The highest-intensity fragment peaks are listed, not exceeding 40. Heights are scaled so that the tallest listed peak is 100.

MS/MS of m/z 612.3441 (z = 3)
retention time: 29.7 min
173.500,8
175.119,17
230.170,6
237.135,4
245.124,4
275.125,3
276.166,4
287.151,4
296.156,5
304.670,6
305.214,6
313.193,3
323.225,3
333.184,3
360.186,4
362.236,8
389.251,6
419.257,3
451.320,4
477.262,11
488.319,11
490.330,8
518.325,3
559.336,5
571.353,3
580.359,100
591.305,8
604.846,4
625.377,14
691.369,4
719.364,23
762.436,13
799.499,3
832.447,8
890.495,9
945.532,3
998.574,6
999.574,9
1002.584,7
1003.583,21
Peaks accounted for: y_1+ +R 175.119 | y_2+ +T 276.166 | y_3+ +L 389.251 | y_4+ +V 488.319 | y_5+ +H 625.377 | y_5++ 313.193 | y_6+ +H 762.436 | y_7+ +Q 890.495 | y_8+ +L 1003.583 | b_1+ +[TMTpro]-G 362.236 | b_2+ +D 477.262 | b_3+ +N 591.305 | b_4+ +Q 719.364 | b_5+ +I 832.447 | b_6+ +L 945.532 | a_4+ 691.369 | HV internal 237.135 | HH internal 275.125 | cleaved tag 305.214
What it could be:
1) [TMTpro]-GDNQILQHHVLTR - almost certain
Modified residues: a TMTpro tag on the N-terminus
Formula: C73[13C]7H132N24[15N]2O23
Share of listed intensity explained: 47%
Backbone bonds with an ion: 12 of 12
Protein: Stonin-2 (Ston2, D4AB66)
Precursor neutral mass: 1834.010 Da
Order not fixed by the main ion series: none

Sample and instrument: Origin (species): Rattus norvegicus. Sample conditions: material: whole brain. Proteins were digested with trypsin. Fragmentation: HCD; instrument: Orbitrap Fusion.